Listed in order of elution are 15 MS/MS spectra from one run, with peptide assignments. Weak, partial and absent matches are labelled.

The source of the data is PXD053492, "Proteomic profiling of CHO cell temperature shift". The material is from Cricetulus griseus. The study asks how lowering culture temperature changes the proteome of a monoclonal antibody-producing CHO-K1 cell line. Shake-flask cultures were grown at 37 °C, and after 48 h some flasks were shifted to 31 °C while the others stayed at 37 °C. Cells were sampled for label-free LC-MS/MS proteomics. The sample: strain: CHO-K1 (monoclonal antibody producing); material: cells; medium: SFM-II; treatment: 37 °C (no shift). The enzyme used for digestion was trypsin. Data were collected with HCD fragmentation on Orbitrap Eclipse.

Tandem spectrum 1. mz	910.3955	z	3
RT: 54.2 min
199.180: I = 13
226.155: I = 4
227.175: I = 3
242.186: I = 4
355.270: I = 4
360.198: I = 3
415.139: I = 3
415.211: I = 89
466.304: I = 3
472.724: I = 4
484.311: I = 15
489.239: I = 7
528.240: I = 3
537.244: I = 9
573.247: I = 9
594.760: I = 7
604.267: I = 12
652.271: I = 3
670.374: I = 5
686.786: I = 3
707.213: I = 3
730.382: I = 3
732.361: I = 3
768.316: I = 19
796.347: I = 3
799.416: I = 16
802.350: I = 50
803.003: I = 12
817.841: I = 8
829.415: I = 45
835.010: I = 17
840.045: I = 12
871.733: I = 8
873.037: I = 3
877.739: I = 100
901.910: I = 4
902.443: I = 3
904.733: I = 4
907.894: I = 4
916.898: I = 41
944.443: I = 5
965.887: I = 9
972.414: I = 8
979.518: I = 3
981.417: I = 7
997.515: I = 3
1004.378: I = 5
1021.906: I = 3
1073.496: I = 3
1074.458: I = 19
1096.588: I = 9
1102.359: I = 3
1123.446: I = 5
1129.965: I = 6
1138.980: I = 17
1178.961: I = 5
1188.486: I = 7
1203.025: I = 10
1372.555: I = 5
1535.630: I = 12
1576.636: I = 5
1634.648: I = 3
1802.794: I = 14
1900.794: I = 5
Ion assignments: y3 +NAR = 360.20 | y4 +E = 489.24 | y5 +D = 604.27 | y6 +K = 732.36 | y7 +P = 829.42 | y7++ = 415.21 | y8 +D = 944.44 | y8++ = 472.72 | y9 +E = 1073.50 | y9++ = 537.24 | y10++ +D = 594.76 | y11++ +D = 652.27 | y16++ = 965.89 | y19++ +GEE = 1123.45 | y21+++ +KE = 835.01 | b2 +LL = 227.18 | b3 +K = 355.27 | b4 +E = 484.31 | b6 +GE = 670.37 | b7 +E = 799.42 | b9 +PT = 997.52 | b10 +V = 1096.59 | y9-H2O++ = 528.24 | y12-H3PO4 = 1372.56 | y12-H3PO4++ = 686.79 | y13-H3PO4 = 1535.63 | y13-H3PO4++ = 768.32 | y14-H3PO4++ = 817.84 | y16-H3PO4++ = 916.90 | y17-H3PO4++ = 981.42 | y17-NH3++ = 1021.91 | y19-H3PO4++ = 1074.46 | y20-H3PO4++ = 1138.98 | y20-H2O++ = 1178.96 | y21-H3PO4++ = 1203.03 | b4-H2O = 466.30 | b9-H2O = 979.52 | b16-H3PO4 = 1802.79 | b16-H3PO4++ = 901.91 | a2 = 199.18 | precursor-H3PO4+++ = 877.74 | precursor-NH3+++ = 904.73 | int(PK) = 226.16 | int(LK) = 242.19
Possible identities:
* LLKEGEEPTVYS[+79.9663]DDEDPKDENAR	near certain, 99%
Modified residues: phosphorylation on S12; Molecular formula: C111H174N29O49P; Explained intensity: 79%; From protein: Membrane-associated progesterone receptor component 1 (Pgrmc1, A0A3L7H5N7); Residues: 170-192; Observed mass: 2728.165 Da

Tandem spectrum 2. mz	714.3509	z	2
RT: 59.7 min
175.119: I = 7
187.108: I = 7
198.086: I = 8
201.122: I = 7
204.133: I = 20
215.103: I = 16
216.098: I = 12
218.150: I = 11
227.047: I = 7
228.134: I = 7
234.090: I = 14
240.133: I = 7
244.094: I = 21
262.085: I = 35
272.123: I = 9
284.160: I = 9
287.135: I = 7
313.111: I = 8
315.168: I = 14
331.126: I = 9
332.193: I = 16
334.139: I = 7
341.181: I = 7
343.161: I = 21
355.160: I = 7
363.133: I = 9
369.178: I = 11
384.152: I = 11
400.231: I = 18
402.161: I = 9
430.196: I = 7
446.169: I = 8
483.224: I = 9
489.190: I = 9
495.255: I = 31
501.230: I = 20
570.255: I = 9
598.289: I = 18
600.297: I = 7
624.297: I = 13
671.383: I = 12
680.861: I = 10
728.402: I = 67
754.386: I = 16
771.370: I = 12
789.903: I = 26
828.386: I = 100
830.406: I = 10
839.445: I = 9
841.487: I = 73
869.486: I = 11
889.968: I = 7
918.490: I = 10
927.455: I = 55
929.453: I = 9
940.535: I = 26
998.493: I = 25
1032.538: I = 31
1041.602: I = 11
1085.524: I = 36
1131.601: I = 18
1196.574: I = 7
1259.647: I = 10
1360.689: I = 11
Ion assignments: y1 +R = 175.12 | y7 = 830.41 | y8 +P = 927.46 | b2 +QN[+0.9840] = 244.09 | b4 +AS = 402.16 | b5 +V = 501.23 | b6 +P = 598.29 | b11 = 1196.57 | b4-H2O = 384.15 | b5-H2O = 483.22 | a2 = 216.10 | a3 = 287.14
Possible identities:
* QN[+0.9840]ASVPVPELC[+57.0215]GR	toss-up, 50%
* Q[+0.9840]NASVPVPELC[+57.0215]GR	toss-up, 40%
The peaks do not settle the modification site.
Observed mass: 1426.687 Da

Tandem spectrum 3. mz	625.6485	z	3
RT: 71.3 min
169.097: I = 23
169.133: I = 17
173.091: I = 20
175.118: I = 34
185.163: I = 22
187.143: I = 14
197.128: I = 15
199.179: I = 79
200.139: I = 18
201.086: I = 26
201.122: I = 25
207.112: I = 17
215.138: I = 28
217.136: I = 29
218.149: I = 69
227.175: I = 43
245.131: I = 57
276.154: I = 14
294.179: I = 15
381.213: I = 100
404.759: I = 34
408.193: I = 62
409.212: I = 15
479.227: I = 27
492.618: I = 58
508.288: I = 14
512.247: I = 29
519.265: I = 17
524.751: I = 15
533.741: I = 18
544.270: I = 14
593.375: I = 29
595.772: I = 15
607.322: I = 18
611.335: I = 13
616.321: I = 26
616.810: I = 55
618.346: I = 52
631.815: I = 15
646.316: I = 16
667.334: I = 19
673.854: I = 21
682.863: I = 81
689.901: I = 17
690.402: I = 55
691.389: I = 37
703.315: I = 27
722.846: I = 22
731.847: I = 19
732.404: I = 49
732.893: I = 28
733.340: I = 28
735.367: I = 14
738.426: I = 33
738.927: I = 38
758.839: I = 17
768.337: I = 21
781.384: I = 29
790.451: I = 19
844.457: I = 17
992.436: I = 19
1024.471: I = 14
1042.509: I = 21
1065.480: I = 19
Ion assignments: y1 +R = 175.12 | y7++ = 404.76 | y11++ = 631.82 | y12++ +A = 667.33 | y13++ +E = 731.85 | y14++ +V = 781.38 | b2 +EA = 201.09 | y9-NH3++ = 544.27 | y12-H3PO4++ = 618.35 | y13-H3PO4++ = 682.86 | y13-H2O++ = 722.85 | y14-H3PO4++ = 732.40 | a2 = 173.09
Possible identities:
* EALVEAASES[+79.9663]PRPALVR	likely, 70%
* EALVEAAS[+79.9663]ESPRPALVR	long shot, 20%
The peaks do not settle the modification site.
Observed mass: 1873.924 Da

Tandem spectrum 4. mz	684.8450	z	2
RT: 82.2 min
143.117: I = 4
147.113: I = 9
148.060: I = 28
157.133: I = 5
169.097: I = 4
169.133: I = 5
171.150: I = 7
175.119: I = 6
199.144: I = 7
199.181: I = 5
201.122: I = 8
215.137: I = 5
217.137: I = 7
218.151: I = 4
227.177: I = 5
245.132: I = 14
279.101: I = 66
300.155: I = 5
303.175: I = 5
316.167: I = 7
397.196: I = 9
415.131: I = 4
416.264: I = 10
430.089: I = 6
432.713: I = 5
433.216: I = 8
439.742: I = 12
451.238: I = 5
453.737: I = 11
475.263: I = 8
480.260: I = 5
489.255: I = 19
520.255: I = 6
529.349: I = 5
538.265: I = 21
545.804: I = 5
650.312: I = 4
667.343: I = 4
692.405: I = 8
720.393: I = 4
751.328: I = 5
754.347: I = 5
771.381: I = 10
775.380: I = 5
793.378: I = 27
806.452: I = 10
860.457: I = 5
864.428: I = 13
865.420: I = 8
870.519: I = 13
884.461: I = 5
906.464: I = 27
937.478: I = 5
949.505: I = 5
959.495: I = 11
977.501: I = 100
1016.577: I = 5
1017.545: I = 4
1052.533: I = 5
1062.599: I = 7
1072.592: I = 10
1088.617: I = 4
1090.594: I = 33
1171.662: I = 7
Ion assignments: y1 +E = 148.06 | y2 +M = 279.10 | b3 +IGE = 300.16 | b5 +HT = 538.27 | b8 +PSA = 793.38 | b8++ = 397.20 | b9 +L = 906.46 | b9++ = 453.74 | b10 +A = 977.50 | b10++ = 489.26 | b11 +I = 1090.59 | b11++ = 545.80 | b5-H2O = 520.26 | b8-H2O = 775.38 | b10-H2O = 959.50 | b11-H2O = 1072.59 | a2 = 143.12 | a10 = 949.51 | a11 = 1062.60 | int(IM-CO) = 217.14 | int(IM) = 245.13 | int(AIM) = 316.17
Possible identities:
* IGEHTPSALAIME	near certain, 99%
Modified residues: none; Molecular formula: C59H97N15O20S; Explained intensity: 61%; From protein: Fructose-bisphosphate aldolase (Aldoa, A0A061IB69); Residues: 208-220; Observed mass: 1367.675 Da

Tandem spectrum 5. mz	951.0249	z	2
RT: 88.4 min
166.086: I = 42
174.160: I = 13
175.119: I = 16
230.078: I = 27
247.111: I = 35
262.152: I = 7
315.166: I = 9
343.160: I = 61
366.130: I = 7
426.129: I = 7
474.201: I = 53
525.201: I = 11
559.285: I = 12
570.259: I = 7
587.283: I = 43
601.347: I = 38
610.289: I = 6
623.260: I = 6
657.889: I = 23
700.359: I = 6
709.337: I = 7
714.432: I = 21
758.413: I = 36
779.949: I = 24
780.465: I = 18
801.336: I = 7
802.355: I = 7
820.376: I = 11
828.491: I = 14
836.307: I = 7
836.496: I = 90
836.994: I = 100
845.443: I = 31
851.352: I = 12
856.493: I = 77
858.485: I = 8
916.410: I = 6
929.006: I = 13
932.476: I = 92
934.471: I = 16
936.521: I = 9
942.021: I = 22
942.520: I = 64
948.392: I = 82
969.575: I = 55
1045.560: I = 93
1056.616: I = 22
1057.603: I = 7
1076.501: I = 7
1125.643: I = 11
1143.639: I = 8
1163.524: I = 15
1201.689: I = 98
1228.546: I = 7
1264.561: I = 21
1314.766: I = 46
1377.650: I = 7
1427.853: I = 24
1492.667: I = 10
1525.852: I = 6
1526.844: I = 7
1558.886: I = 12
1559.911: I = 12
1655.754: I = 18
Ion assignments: y1 +R = 175.12 | y2 +S = 262.15 | y11 = 1201.69 | y11++ = 601.35 | y12 +I = 1314.77 | y12++ = 657.89 | y13 +L = 1427.85 | y13++ = 714.43 | y14 +M = 1558.89 | y14++ = 779.95 | y15++ +I = 836.50 | b2 +ND = 230.08 | b3 +I = 343.16 | b4 +M = 474.20 | b5 +L = 587.28 | b6 +I = 700.36 | b14 = 1525.85 | b5-NH3 = 570.26 | a3 = 315.17 | precursor-H2O++ = 942.02 | precursor-NH3++ = 942.52 | y15++ M+1 = 836.99 | b14 M+1 = 1526.84
Possible identities:
* NDIMLIKLASP[+15.9949]VTLNSR	long shot, 35%
Observed mass: 1900.035 Da

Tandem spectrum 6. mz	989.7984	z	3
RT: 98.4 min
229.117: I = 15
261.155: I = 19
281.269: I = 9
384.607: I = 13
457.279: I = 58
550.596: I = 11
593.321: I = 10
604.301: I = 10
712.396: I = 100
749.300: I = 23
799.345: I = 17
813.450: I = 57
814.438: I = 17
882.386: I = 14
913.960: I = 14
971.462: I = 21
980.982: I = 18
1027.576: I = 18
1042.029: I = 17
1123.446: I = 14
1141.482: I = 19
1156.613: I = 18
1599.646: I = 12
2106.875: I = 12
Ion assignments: y2 +NK = 261.16 | y4 +PV = 457.28 | y7 +PSA = 712.40 | y8 +T = 813.45 | y10 +TL = 1027.58 | y11 +E = 1156.61 | b2 +VE = 229.12 | b6 = 749.30 | b10 = 1141.48 | b10-H2O = 1123.45
Possible identities:
* VEFDEEFSGTPVEGTGEETLTPSAPVNK selected as M+1	very likely, 90%
Modified residues: none; Molecular formula: C129H196N30O50; Explained intensity: 64%; From protein: DNA topoisomerase 2 (Top2b, A0A098KXG8); Residues: 1260-1287; Observed mass: 2966.373 Da (M+1 peak)

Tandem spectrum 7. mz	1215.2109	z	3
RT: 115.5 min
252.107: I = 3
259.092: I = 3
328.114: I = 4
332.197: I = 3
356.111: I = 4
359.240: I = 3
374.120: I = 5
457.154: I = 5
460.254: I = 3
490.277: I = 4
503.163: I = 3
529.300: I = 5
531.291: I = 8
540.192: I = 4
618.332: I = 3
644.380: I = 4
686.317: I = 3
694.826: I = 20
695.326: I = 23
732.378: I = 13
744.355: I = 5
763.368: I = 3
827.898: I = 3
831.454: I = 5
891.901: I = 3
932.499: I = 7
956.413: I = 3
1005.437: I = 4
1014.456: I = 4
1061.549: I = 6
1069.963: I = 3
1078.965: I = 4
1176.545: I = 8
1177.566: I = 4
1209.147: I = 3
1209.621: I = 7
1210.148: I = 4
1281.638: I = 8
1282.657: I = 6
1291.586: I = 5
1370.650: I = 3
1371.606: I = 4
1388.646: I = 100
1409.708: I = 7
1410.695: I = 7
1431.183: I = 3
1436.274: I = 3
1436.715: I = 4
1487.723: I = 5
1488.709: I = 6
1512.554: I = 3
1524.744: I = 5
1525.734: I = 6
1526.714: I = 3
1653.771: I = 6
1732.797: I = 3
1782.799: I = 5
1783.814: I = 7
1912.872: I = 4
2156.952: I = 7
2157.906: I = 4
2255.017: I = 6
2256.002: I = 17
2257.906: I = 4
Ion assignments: y3 +IAR = 359.24 | y4 +M = 490.28 | y5 +Q = 618.33 | y6 +N = 732.38 | y7 +V = 831.45 | y8 +T = 932.50 | y9 +E = 1061.55 | y10 +D = 1176.55 | y11 +D = 1291.59 | y12 +P = 1388.65 | y12++ = 694.83 | y13 +V = 1487.72 | y13++ = 744.36 | b3 +AFL = 332.20 | b4 +Q = 460.25 | b5 +A = 531.29 | b6 +I = 644.38 | b11 = 1281.64 | b12 +Q[+0.9840] = 1410.70 | b13 +D = 1525.73 | b13++ = 763.37 | b14++ +E = 827.90 | b15 +E = 1783.81 | b16 +E = 1912.87 | b17++ +D = 1014.46 | b18 +E = 2156.95 | b18++ = 1078.97 | b19 +V = 2256.00 | y12-H2O = 1370.65 | y12-NH3 = 1371.61 | y12-NH3++ = 686.32 | b17-H2O++ = 1005.44 | b18-H2O++ = 1069.96 | int(EE) = 259.09 | int(PDD) = 328.11 | int(EQ[+0.9840]D-H2O) = 356.11 | int(EQ[+0.9840]D) = 374.12 | int(PDDE) = 457.15 | int(EEQ[+0.9840]D) = 503.16 | y12++ M+1 = 695.33
Possible identities:
* AFLQAILEHEEQ[+0.9840]DEEEDEVPDDETVNQMIAR	likely, 70%
* AFLQAILEHEEQDEEEDEVPDDETVNQMIAR selected as M+1	long shot, 15%
Deamidation and a 13C precursor both add about 1 Da.
From protein: Transcription activator BRG1 isoform X5 (Smarca4, A0A9J7FUH4); Residues: 1245-1275; Observed mass: 3642.611 Da

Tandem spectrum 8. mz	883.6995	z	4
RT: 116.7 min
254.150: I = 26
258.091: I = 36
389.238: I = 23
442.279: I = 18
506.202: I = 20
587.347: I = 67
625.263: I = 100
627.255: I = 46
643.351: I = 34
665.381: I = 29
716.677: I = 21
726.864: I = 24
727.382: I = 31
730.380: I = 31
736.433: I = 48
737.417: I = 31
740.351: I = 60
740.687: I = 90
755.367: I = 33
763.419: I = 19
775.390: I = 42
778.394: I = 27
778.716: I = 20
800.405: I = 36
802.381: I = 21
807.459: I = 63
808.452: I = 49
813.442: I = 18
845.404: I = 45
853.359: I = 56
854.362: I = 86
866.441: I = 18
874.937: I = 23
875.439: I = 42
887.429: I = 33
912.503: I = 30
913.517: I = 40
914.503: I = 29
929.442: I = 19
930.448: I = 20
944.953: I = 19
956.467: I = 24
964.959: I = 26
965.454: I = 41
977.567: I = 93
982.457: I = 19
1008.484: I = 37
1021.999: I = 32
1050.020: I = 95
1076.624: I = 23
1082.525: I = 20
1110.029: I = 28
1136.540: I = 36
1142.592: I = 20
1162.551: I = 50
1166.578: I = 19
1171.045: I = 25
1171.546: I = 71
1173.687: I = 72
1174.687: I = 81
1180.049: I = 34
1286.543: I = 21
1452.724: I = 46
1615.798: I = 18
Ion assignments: y3 +LEK = 389.24 | y5 +YI = 665.38 | y6 +A = 736.43 | y7 +A = 807.46 | y9 +GL = 977.57 | y10 +V = 1076.62 | y11 +P = 1173.69 | y11++ = 587.35 | b7 = 800.41 | b8 +Q[+0.9840] = 929.44 | b18++ = 965.45 | b19++ +L = 1022.00 | b21++ +ND = 1136.54 | b22++ +S = 1180.05 | b28+++ = 956.47 | b9-H2O = 982.46 | b22-H2O++ = 1171.05 | b22-NH3++ = 1171.55 | int(PVG) = 254.15 | b8 M+1 = 930.45 | y11 M+1 = 1174.69
Possible identities:
* ESGYLHIQ[+0.9840]ATKPDTVGC[+57.0215]ALNDSPVGLAAYILEK	long shot, 35%
* ESGYLHIQATKPDTVGC[+57.0215]ALNDSPVGLAAYILEK selected as M+1	long shot, 25%
* ESGYLHIQATKPDTVGC[+57.0215]ALN[+0.9840]DSPVGLAAYILEK	long shot, 15%
Observed mass: 3530.769 Da

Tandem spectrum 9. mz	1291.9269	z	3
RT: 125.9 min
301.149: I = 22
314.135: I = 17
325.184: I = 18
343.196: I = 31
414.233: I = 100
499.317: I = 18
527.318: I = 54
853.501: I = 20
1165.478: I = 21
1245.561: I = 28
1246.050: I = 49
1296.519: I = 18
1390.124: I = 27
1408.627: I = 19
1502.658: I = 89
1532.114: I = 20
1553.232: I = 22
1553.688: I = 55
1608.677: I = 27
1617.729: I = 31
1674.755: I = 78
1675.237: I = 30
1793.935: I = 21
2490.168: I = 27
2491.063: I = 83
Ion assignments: y21 = 2491.06 | y21++ = 1246.05 | y26++ = 1502.66 | y28++ +ET = 1617.73 | b3 +LTQ = 343.20 | b4 +A = 414.23 | b5 +I = 527.32 | y28-H2O++ = 1608.68 | b3-H2O = 325.18 | int(TQA) = 301.15 | int(PES) = 314.14
Possible identities:
* LTQAIIETPESTVPEAEVEDDEGWMSHVLQ[+0.9840]FEDK	toss-up, 40%
Observed mass: 3872.759 Da

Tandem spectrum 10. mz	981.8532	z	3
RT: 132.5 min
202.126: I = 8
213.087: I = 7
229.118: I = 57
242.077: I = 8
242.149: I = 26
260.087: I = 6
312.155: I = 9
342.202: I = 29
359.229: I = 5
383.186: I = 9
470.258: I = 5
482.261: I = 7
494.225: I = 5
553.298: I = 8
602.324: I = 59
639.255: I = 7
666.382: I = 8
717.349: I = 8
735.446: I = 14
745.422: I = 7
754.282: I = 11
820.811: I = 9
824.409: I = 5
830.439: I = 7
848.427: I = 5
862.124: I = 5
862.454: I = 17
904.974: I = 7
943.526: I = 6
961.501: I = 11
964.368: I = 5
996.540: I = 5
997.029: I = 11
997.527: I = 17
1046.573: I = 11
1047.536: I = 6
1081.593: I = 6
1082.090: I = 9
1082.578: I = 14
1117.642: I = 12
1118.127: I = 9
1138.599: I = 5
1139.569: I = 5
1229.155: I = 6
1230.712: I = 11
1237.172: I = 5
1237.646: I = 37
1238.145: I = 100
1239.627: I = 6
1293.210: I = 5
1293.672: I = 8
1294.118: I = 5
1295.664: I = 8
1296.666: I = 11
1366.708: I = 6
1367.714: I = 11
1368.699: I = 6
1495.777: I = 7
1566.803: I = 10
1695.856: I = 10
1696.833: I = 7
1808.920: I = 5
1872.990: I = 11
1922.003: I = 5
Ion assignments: y6 = 602.32 | y7 +D = 717.35 | y8 +I = 830.44 | y9 +I = 943.53 | y13 = 1295.66 | y14 +A = 1366.71 | y15 +Q[+0.9840] = 1495.78 | y16 +A = 1566.80 | y17 +E = 1695.86 | y17++ = 848.43 | y18 +L = 1808.92 | y18++ = 904.97 | y19 +L = 1922.00 | y19++ = 961.50 | y20++ +A = 997.03 | y21++ +V = 1046.57 | y22++ +A = 1082.09 | y25++ +PDV = 1237.65 | b2 +DL = 229.12 | b3 +L = 342.20 | b4 +Q = 470.26 | y25-NH3++ = 1229.16 | b11-H2O = 1117.64 | b12-H2O = 1230.71 | int(PD) = 213.09 | int(LQ) = 242.15 | int(PDV) = 312.16 | int(PDVAV) = 482.26 | int(PDVAVA) = 553.30 | y20++ M+1 = 997.53 | y25++ M+1 = 1238.15 | y13 M+1 = 1296.67
Possible identities:
* DLLQPDVAVALLEAQ[+0.9840]AGTGHIIDPATSAR	toss-up, 55%
Observed mass: 2942.538 Da

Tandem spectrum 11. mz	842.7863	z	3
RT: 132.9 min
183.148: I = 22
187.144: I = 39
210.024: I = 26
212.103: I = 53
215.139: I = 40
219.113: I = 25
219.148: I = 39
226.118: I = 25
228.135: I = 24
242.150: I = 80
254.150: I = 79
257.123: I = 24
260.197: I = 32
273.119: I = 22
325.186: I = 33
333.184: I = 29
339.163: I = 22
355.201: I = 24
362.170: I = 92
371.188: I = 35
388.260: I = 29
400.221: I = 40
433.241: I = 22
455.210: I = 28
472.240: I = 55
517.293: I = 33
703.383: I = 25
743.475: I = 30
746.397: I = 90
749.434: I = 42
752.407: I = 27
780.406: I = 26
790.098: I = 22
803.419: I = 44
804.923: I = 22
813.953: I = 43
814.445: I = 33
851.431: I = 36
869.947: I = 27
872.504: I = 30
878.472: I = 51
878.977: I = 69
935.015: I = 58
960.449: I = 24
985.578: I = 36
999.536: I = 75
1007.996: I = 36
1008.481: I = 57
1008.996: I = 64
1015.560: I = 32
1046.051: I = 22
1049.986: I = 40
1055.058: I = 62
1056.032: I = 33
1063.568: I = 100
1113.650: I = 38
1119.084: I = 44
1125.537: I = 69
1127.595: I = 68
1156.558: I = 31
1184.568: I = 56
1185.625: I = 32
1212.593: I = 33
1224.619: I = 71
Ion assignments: y2 +LK = 260.20 | y3 +Q = 388.26 | y4 +E = 517.29 | y6 +LL = 743.48 | y7 +E = 872.50 | y8 +L = 985.58 | y9 +Q = 1113.65 | y13++ = 749.43 | y14++ +E = 813.95 | y15++ +E = 878.47 | y16++ +L = 935.02 | y17++ +E = 999.54 | y18++ +Q = 1063.57 | y19++ +Q = 1127.60 | b4 = 400.22 | y18-NH3++ = 1055.06 | y19-NH3++ = 1119.08 | b3-H2O = 254.15 | int(AAN) = 257.12 | int(QEL) = 371.19 | y15++ M+1 = 878.98
Possible identities:
* ASLQQELEEAANKQLELLEQLK selected as M+1	near certain, 99%
Modified residues: none; Molecular formula: C109H185N29O39; Explained intensity: 38%; From protein: GRIP and coiled-coil domain-containing protein 2 (Gcc2, A0A8C2MZJ5); Residues: 157-178; Observed mass: 2525.337 Da (M+1 peak)

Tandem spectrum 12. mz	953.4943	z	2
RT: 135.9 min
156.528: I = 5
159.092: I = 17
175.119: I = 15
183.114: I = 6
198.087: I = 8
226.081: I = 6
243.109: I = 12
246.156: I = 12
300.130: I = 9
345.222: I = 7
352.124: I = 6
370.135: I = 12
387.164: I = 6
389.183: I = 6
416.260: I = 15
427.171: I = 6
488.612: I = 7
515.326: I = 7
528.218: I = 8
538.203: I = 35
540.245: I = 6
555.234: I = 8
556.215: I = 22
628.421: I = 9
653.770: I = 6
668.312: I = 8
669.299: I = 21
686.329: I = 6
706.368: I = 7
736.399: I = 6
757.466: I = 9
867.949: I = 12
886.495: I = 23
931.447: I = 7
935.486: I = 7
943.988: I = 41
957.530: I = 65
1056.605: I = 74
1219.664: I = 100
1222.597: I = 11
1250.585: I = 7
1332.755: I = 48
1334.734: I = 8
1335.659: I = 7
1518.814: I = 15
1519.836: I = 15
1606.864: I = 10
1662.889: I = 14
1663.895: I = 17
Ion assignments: y1 +R = 175.12 | y2 +A = 246.16 | y3 +V = 345.22 | y4 +A = 416.26 | y5 +V = 515.33 | y6 +L = 628.42 | y7 +E = 757.47 | y8 +E = 886.50 | y9 +A = 957.53 | y10 +V = 1056.61 | y11 +Y = 1219.66 | y12 +L = 1332.76 | y13 +W = 1518.81 | y15 +GS = 1662.89 | b2 +QN = 243.11 | b3 +G = 300.13 | b4 +S = 387.16 | b6 +WL = 686.33 | b2-NH3 = 226.08 | b4-NH3 = 370.14 | b5-H2O = 555.23 | b5-NH3 = 556.22 | b6-H2O = 668.31 | b6-NH3 = 669.30 | b8-NH3 = 931.45 | precursor-H2O++ = 943.99 | Imm-W = 159.09 | y15 M+1 = 1663.90
Possible identities:
* QNGSWLYVAEELVAVAR selected as M+1	near certain, 99%
Modified residues: none; Molecular formula: C86H133N23O26; Explained intensity: 76%; Observed mass: 1904.974 Da (M+1 peak)

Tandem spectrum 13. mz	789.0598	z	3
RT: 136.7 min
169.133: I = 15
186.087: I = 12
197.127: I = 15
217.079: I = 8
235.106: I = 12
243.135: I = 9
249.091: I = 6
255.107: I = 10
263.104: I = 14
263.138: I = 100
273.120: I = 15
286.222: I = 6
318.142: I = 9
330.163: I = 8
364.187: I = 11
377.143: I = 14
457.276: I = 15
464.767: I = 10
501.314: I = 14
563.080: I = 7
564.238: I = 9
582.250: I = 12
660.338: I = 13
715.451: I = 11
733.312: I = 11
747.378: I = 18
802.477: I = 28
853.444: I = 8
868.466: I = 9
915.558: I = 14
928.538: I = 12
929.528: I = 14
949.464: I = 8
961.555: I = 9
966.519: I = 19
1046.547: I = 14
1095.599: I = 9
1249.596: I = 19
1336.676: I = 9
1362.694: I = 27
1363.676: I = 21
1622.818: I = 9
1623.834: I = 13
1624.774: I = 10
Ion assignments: y10 = 1249.60 | y11 +L = 1362.69 | y13 +FI = 1622.82 | y14++ +I = 868.47 | y16++ +PV = 966.52 | y17++ +C[+57.0215] = 1046.55 | b2 +AN = 186.09 | b3 +S = 273.12 | b3-H2O = 255.11 | y13 M+1 = 1623.83
Possible identities:
* ANSC[+57.0215]PVIFILDEFDLFAHQK selected as M+1	very likely, 90%
Modified residues: carbamidomethylation on C4; Molecular formula: C109H162N26O31S; Explained intensity: 23%; Observed mass: 2364.158 Da (M+1 peak)

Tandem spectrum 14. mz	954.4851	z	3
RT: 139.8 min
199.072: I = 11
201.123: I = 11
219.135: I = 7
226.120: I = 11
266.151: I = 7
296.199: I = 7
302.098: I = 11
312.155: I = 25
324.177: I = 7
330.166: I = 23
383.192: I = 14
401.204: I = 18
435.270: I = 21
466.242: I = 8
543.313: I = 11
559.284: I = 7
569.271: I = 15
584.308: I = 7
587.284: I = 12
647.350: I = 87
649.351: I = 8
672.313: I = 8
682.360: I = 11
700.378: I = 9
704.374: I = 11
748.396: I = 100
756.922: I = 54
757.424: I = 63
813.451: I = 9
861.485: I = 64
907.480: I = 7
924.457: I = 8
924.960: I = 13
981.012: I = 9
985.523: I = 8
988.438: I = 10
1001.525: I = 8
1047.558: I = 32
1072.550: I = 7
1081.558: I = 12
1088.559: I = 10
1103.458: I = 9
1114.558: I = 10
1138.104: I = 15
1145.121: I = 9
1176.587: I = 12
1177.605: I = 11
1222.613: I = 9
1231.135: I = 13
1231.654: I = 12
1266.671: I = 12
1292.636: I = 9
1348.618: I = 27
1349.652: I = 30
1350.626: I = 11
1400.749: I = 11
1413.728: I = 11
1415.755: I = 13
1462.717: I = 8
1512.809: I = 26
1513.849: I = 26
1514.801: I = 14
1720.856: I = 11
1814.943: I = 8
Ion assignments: nothing assigned
Possible identities: no peptide assigned
Observed mass: 2860.433 Da

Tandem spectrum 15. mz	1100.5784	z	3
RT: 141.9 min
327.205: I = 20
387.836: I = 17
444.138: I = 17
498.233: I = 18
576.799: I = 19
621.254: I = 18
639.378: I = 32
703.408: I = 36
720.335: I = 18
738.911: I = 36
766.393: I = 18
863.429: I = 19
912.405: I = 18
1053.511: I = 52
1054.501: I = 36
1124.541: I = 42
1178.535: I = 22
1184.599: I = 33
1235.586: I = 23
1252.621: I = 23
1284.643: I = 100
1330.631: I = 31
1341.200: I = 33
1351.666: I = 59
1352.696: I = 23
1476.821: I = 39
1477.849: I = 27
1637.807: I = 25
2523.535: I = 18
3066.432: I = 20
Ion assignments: y6 = 720.34 | y9 +GYI = 1053.51 | y10 +A = 1124.54 | y11 +Q = 1252.62 | y12 +V = 1351.67 | b13++ = 703.41 | b14 +A = 1476.82 | b14++ = 738.91 | y11-NH3 = 1235.59
Possible identities:
* DLLPVKPVETAIEAWWVVQAGYITEDDIK selected as M+1	very likely, 90%
Modified residues: none; Molecular formula: C154H236N34O46; Explained intensity: 37%; From protein: Protein FAM91A1 isoform X7 (LOC103158860, A0A9J7GJ86); Residues: 155-183; Observed mass: 3298.713 Da (M+1 peak)